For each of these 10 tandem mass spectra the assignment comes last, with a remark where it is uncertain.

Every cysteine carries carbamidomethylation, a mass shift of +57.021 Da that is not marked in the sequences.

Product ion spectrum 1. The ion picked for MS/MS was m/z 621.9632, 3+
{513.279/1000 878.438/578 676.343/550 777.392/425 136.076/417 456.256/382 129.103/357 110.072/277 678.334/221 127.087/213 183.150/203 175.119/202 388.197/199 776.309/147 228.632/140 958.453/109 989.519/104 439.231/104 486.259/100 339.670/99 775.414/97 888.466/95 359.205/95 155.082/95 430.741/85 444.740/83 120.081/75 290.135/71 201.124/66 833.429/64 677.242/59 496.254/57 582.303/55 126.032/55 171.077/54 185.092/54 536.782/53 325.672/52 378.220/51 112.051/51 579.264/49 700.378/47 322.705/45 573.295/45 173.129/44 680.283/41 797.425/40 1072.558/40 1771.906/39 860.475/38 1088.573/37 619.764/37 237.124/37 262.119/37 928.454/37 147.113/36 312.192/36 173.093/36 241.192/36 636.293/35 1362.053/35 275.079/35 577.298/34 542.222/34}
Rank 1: TDS[+79.9663]HRVPITTYGPPSR, probability 65% / T[+79.9663]DSHRVPITTYGPPSR, probability 35%
From protein: Uncharacterized protein (A0A913YRF3)
Taxon: Exaiptasia diaphana
Interpreted peaks (top candidate):
- 175.12: y1 +R
- 359.21: y3 +PS
- 456.26: y4 +P
- 228.63: y4²⁺
- 513.28: y5 +G
- 676.34: y6 +Y
- 777.39: y7 +T
- 878.44: y8 +T
- 1088.57: y10 +PI
- 677.24: b5
- 776.31: b6 +V
- 439.23: y4-NH3
- 579.26: b5-H3PO4
- 290.14: b5-H3PO4²⁺
- 678.33: b6-H3PO4
- 339.67: b6-H3PO4²⁺
- 388.20: b7-H3PO4²⁺
- 888.47: b8-H3PO4
- 444.74: b8-H3PO4²⁺
- 989.52: b9-H3PO4
- 127.09: internal-GP-CO
- 155.08: internal-GP
- 185.09: internal-PS
- 312.19: internal-PIT
- 110.07: Imm-H
- 136.08: Imm-Y

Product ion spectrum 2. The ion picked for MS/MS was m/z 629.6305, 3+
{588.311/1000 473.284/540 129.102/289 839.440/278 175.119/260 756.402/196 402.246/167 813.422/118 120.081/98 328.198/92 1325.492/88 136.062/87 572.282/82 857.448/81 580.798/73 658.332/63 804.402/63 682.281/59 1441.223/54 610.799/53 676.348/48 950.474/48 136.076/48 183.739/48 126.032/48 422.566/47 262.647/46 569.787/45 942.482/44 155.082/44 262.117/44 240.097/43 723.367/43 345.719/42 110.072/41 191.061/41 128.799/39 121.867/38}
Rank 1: KQANFSQQTS[+79.9663]VDAGAVR, probability 95% / KQANFSQQT[+79.9663]SVDAGAVR, probability 5%
Modifications: phosphorylation on S10
Molecular formula: C75H124N25O30P
Theoretical neutral mass: 1885.8684 Da
Mass error: +0.7 ppm
From protein: EF-hand domain-containing protein (A0A913WUP8)
Taxon: Exaiptasia diaphana
Interpreted peaks (top candidate):
- 175.12: y1 +R
- 402.25: y4 +GAV
- 473.28: y5 +A
- 588.31: y6 +D
- 328.20: b3 +KQA
- 676.35: b6 +NFS
- 804.40: b7 +Q
- 756.40: y8-H3PO4
- 857.45: y9-H3PO4
- 120.08: b2-H2O²⁺
- 572.28: b5-NH3
- 658.33: b6-H2O
- 262.12: internal-NF

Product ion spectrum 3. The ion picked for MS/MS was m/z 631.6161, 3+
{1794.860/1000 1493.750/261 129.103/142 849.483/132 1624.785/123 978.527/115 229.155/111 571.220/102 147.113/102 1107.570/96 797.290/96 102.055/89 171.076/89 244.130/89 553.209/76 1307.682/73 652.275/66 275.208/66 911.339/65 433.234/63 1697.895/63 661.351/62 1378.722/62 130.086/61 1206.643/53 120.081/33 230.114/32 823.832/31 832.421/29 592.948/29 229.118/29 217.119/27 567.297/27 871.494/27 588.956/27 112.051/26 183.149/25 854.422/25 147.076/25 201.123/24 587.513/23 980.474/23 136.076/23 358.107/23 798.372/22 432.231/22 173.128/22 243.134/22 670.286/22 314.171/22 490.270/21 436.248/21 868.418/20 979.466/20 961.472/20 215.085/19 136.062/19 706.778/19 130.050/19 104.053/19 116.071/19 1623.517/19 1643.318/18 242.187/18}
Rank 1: S[+79.9663]TMDATVEEGQEFIKK, probability 55% / ST[+79.9663]MDATVEEGQEFIKK, probability 45%
From protein: Uncharacterized protein (A0A913X9C8)
Taxon: Exaiptasia diaphana
Interpreted peaks (top candidate):
- 147.11: y1 +K
- 275.21: y2 +K
- 849.48: y7
- 978.53: y8 +E
- 1107.57: y9 +E
- 1206.64: y10 +V
- 1307.68: y11 +T
- 1378.72: y12 +A
- 1493.75: y13 +D
- 1624.79: y14 +M
- 129.10: y1-H2O
- 130.09: y1-NH3
- 854.42: y15-H2O²⁺
- 171.08: b2-H3PO4
- 102.06: Imm-E
- 104.05: Imm-M
- 120.08: Imm-F

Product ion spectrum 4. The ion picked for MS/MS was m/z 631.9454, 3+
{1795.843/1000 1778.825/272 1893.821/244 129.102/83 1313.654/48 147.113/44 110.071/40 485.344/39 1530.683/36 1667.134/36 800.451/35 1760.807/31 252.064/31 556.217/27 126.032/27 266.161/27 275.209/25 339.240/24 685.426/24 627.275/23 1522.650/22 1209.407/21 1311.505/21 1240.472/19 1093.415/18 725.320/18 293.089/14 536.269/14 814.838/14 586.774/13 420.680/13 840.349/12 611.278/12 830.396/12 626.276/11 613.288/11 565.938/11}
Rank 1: HKSEENDS[+79.9663]SDEAPLKK, probability 65% / HKSEENDSS[+79.9663]DEAPLKK, probability 30%
From protein: Uncharacterized protein (A0A913XWT4)
Taxon: Exaiptasia diaphana
Interpreted peaks (top candidate):
- 147.11: y1 +K
- 275.21: y2 +K
- 485.34: y4 +PL
- 685.43: y6 +EA
- 800.45: y7 +D
- 814.84: y14²⁺
- 266.16: b2 +HK
- 611.28: b5 +SEE
- 725.32: b6 +N
- 840.35: b7 +D
- 420.68: b7²⁺
- 1209.41: b10 +S[+79.9663]SD
- 129.10: y1-H2O
- 536.27: y10-H3PO4²⁺
- 1530.68: y14-H3PO4
- 556.22: b10-H3PO4²⁺
- 1240.47: b11-H3PO4
- 1311.51: b12-H3PO4
- 626.28: prec-NH3³⁺
- 1893.82: prec
- 110.07: Imm-H

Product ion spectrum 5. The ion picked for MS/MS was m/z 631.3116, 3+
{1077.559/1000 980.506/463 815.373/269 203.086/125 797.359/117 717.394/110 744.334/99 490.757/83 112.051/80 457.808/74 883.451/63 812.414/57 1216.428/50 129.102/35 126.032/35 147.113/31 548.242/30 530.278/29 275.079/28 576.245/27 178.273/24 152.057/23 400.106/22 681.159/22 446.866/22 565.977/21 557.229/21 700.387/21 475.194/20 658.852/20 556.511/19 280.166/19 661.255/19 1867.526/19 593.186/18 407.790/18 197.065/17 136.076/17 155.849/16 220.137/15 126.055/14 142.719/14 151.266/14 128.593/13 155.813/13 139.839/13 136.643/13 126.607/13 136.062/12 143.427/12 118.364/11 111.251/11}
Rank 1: TPS[+79.9663]PLPAAPPAYDTSAKK, probability 60% / T[+79.9663]PSPLPAAPPAYDTSAKK, probability 25%
From protein: Tubby C-terminal domain-containing protein (A0A913XV31)
Taxon: Exaiptasia diaphana
Interpreted peaks (top candidate):
- 147.11: y1 +K
- 812.41: y7
- 883.45: y8 +A
- 980.51: y9 +P
- 490.76: y9²⁺
- 1077.56: y10 +P
- 658.85: y13²⁺ +PAA
- 576.25: b5
- 744.33: b7 +PA
- 815.37: b8 +A
- 129.10: y1-H2O
- 530.28: y10-H2O²⁺
- 717.39: b8-H3PO4
- 797.36: b8-H2O
- 548.24: a5
- 475.19: internal-PS[+79.9663]PL
- 136.08: Imm-Y

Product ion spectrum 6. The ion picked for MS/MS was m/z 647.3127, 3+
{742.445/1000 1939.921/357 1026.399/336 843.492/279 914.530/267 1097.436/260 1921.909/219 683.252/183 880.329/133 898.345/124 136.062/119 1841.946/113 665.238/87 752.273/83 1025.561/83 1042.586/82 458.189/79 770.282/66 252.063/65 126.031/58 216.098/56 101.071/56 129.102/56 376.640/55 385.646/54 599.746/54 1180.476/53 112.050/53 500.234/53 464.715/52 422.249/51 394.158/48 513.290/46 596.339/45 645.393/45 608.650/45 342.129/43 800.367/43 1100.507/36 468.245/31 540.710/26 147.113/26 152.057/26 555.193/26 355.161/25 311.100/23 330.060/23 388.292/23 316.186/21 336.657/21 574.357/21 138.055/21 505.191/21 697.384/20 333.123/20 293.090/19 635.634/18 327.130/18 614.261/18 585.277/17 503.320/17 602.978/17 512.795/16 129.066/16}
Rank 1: RGS[+79.9663]SSQSQQATPAADLKK, probability 50% / RGSS[+79.9663]SQSQQATPAADLKK, probability 40% / RGSSS[+79.9663]QSQQATPAADLKK, probability 10%
From protein: CAP-Gly domain-containing protein (A0A913WSX0)
Taxon: Exaiptasia diaphana
Interpreted peaks (top candidate):
- 147.11: y1 +K
- 388.29: y3 +LK
- 503.32: y4 +D
- 574.36: y5 +A
- 645.39: y6 +A
- 742.45: y7 +P
- 843.49: y8 +T
- 422.25: y8²⁺
- 914.53: y9 +A
- 1042.59: y10 +Q
- 555.19: b5
- 683.25: b6 +Q
- 342.13: b6²⁺
- 770.28: b7 +S
- 385.65: b7²⁺
- 898.35: b8 +Q
- 1026.40: b9 +Q
- 1097.44: b10 +A
- 599.75: b11²⁺ +T
- 129.10: y1-H2O
- 1025.56: y10-NH3
- 512.80: y10-H2O²⁺
- 513.29: y10-NH3²⁺
- 585.28: b6-H3PO4
- 665.24: b6-H2O
- 333.12: b6-H2O²⁺
- 752.27: b7-H2O
- 336.66: b7-H3PO4²⁺
- 376.64: b7-H2O²⁺
- 800.37: b8-H3PO4
- 880.33: b8-H2O
- 464.72: b9-H3PO4²⁺
- 505.19: b9-NH3²⁺
- 500.23: b10-H3PO4²⁺
- 540.71: b10-NH3²⁺
- 1100.51: b11-H3PO4
- 1180.48: b11-H2O
- 1939.92: prec
- 216.10: internal-SQ
- 355.16: internal-PAAD
- 468.25: internal-PAADL
- 596.34: internal-PAADLK
- 101.07: Imm-Q

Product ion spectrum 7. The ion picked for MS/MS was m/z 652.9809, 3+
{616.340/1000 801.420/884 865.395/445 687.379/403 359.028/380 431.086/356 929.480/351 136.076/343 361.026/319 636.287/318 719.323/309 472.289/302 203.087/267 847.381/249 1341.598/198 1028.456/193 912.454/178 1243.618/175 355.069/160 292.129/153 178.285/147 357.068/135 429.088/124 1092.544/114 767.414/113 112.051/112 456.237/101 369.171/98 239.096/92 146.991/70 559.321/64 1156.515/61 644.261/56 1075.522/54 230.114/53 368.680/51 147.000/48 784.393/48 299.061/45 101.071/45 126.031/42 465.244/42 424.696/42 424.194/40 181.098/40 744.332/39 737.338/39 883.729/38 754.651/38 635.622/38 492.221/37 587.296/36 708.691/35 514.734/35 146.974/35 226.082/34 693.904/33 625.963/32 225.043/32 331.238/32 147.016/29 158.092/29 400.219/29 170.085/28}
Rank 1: RLS[+79.9663]AQTQYQNAGSPSLR, probability 99%
Modifications: phosphorylation on S3
Molecular formula: C78H130N27O30P
Theoretical neutral mass: 1955.9215 Da
Mass error: -0.3 ppm
From protein: Uncharacterized protein (A0A913YJ76)
Taxon: Exaiptasia diaphana
Interpreted peaks:
- 472.29: y4
- 559.32: y5 +S
- 616.34: y6 +G
- 687.38: y7 +A
- 801.42: y8 +N
- 929.48: y9 +Q
- 465.24: y9²⁺
- 1092.54: y10 +Y
- 636.29: b5
- 737.34: b6 +T
- 369.17: b6²⁺
- 865.40: b7 +Q
- 1028.46: b8 +Y
- 514.73: b8²⁺
- 1156.52: b9 +Q
- 1341.60: b11 +NA
- 158.09: y1-NH3
- 784.39: y8-NH3
- 912.45: y9-NH3
- 456.24: y9-H2O²⁺
- 1075.52: y10-NH3
- 719.32: b6-H2O
- 767.41: b7-H3PO4
- 847.38: b7-H2O
- 424.19: b7-H2O²⁺
- 1243.62: b11-H3PO4
- 230.11: internal-QT
- 292.13: internal-QY
- 101.07: Imm-Q
- 136.08: Imm-Y
- 424.70: b7-H2O²⁺ M+1

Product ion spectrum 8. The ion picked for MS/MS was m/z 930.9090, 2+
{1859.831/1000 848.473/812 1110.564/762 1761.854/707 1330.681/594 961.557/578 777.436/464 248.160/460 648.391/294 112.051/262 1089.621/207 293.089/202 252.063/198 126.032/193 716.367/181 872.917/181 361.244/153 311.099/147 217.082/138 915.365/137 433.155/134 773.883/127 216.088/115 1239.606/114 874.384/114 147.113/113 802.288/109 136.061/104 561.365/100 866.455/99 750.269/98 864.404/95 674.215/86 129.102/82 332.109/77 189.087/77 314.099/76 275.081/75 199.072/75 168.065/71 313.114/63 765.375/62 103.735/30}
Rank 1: DTDTGS[+79.9663]DQLAESSLITK, probability 99%
Modifications: phosphorylation on S6
Molecular formula: C72H122N19O36P
Theoretical neutral mass: 1859.8037 Da
Mass error: -0.2 ppm
From protein: RNA helicase (A0A913Y436)
Taxon: Exaiptasia diaphana
Interpreted peaks:
- 147.11: y1 +K
- 248.16: y2 +T
- 361.24: y3 +I
- 561.37: y5 +SL
- 648.39: y6 +S
- 777.44: y7 +E
- 848.47: y8 +A
- 961.56: y9 +L
- 1089.62: y10 +Q
- 217.08: b2 +DT
- 332.11: b3 +D
- 433.16: b4 +T
- 129.10: y1-H2O
- 1330.68: y13-H3PO4
- 716.37: y14-H3PO4²⁺
- 773.88: y15-H3PO4²⁺
- 199.07: b2-H2O
- 314.10: b3-H2O
- 802.29: b8-H3PO4
- 915.37: b9-H3PO4
- 189.09: a2

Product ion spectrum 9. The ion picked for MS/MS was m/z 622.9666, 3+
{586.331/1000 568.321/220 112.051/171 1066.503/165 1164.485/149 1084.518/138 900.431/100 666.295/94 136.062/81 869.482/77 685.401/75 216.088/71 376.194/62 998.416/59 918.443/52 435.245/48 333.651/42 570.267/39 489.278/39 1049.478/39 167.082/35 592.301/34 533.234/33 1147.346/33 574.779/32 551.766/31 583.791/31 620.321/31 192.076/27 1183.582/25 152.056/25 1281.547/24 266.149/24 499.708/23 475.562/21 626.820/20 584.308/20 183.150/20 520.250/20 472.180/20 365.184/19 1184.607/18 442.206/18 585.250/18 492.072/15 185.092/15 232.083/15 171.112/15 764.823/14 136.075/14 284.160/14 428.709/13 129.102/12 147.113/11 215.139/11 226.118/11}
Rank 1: LGPQHS[+79.9663]PSNPSVPLGGSR, probability 75% / LGPQHSPS[+79.9663]NPSVPLGGSR, probability 15%
From protein: Ras-related protein Rab-2 (A0A913Y6C3)
Taxon: Exaiptasia diaphana
Interpreted peaks (top candidate):
- 376.19: y4
- 489.28: y5 +L
- 586.33: y6 +P
- 685.40: y7 +V
- 869.48: y9 +PS
- 435.25: y9²⁺
- 584.31: y12²⁺ +PSN
- 171.11: b2 +LG
- 998.42: b9
- 499.71: b9²⁺
- 1281.55: b12 +PSV
- 568.32: y6-H2O
- 900.43: b9-H3PO4
- 1084.52: b11-H3PO4
- 1164.49: b11-H2O
- 1183.58: b12-H3PO4
- 592.30: b12-H3PO4²⁺
- 167.08: internal-PS-H2O
- 185.09: internal-PS
- 226.12: internal-PQ
- 266.15: internal-PSV-H2O
- 284.16: internal-PSV

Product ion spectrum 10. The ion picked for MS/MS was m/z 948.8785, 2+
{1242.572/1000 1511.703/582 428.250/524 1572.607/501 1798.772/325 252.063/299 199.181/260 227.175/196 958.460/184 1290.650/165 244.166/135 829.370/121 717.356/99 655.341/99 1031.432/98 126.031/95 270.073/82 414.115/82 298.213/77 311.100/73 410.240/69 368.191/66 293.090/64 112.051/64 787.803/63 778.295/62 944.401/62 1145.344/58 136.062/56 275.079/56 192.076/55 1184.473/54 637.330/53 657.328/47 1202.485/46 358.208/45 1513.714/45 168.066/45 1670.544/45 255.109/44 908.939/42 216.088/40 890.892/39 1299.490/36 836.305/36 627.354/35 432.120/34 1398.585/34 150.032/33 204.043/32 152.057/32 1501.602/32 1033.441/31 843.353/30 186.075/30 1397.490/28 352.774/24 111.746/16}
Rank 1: IIAS[+79.9663]DDGNSDGDNDPSPK, probability 85% / IIASDDGNS[+79.9663]DGDNDPSPK, probability 15%
Modifications: phosphorylation on S4
Molecular formula: C72H114N21O37P
Theoretical neutral mass: 1895.7422 Da
Mass error: +0.1 ppm
From protein: RNA polymerase-associated protein CTR9 homolog (A0A913Y5C5)
Taxon: Exaiptasia diaphana
Interpreted peaks (top candidate):
- 244.17: y2 +PK
- 428.25: y4 +PS
- 657.33: y6 +ND
- 829.37: y8 +GD
- 944.40: y9 +D
- 1031.43: y10 +S
- 1202.49: y12 +GN
- 227.18: b2 +II
- 298.21: b3 +A
- 410.24: y4-H2O
- 1184.47: y12-H2O
- 1299.49: y13-H2O
- 1572.61: y16-H3PO4
- 843.35: y17-H3PO4²⁺
- 199.18: a2

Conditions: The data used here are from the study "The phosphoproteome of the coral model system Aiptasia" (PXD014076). This sample is of Exaiptasia diaphana origin. Phosphoproteomics of the sea anemone Aiptasia comparing aposymbiotic (symbiont-free) and symbiotic anemones. The digest was prepared with trypsin. Peaks come from MaxQuant's processed lists, in which most multiply charged fragments are given as 1+.